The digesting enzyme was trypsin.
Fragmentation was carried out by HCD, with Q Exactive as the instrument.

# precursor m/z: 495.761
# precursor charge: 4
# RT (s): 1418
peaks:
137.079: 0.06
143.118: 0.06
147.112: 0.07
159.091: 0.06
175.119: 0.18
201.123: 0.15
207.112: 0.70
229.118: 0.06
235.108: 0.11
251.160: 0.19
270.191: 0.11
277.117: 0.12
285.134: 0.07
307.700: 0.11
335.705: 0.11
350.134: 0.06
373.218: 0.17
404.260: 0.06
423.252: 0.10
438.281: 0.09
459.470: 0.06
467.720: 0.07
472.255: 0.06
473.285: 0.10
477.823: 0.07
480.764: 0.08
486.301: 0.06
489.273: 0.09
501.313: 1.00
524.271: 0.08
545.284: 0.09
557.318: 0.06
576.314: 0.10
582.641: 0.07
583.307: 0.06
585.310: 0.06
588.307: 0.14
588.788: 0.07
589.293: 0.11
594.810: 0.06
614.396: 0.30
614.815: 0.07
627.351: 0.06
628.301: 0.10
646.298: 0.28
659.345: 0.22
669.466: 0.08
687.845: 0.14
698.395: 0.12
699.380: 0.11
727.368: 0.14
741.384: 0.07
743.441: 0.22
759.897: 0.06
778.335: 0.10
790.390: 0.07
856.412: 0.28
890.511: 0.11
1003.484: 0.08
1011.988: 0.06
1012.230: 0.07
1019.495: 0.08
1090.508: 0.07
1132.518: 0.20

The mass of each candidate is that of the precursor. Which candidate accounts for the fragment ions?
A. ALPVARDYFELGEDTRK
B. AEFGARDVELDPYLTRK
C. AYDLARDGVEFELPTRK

Best fit: C

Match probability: 0.99
Explained peaks: 147.112: y1, 404.260: y3, 501.313: y4, 251.160: y4^2, 614.396: y5, 307.700: y5^2, 743.441: y6, 890.511: y7, 582.641: y15^3, 235.108: b2, 350.134: b3, 1090.508: b10, 207.112: a2